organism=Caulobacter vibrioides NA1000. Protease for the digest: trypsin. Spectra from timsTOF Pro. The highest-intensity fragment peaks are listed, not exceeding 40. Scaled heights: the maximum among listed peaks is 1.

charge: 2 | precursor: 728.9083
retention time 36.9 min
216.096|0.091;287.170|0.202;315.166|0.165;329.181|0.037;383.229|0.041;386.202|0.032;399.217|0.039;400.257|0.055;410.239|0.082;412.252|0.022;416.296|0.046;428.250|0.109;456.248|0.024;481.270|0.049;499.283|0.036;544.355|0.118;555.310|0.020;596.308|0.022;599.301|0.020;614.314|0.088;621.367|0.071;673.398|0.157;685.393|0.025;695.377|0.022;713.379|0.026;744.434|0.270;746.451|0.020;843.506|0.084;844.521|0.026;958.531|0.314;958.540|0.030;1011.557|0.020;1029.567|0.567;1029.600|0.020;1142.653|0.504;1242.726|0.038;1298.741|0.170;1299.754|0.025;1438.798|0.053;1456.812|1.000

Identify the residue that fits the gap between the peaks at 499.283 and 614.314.
The residue matching the gap of 115.031 is aspartate (D), residue mass 115.027.

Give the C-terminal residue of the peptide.
R (arginine).

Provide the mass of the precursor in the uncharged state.
1455.802 Da [(m/z − 1.00728) × 2].

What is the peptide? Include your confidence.
SAGVLADVAEQLKR
Est. probability: 0.99

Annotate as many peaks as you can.
1456.812 precursor, 1029.567 y9, 1142.653 y10, 958.531 y8, 744.434 y6, 287.170 a4, 1298.741 y12, 315.166 b4, 673.398 y5, 544.355 y4, 428.250 b5, 216.096 b3, 614.314 b7, 843.506 y7, 410.239 b5-H2O, 621.367 y11++, 400.257 a5, 416.296 y3, 499.283 b6, 713.379 b8, 685.393 y13++, 1299.754 y12 13C, 596.308 b7-H2O, 695.377 b8-H2O, 1011.557 y9-H2O

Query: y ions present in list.
y3, y4, y5, y6, y7, y8, y9, y10, y11, y12 and y13.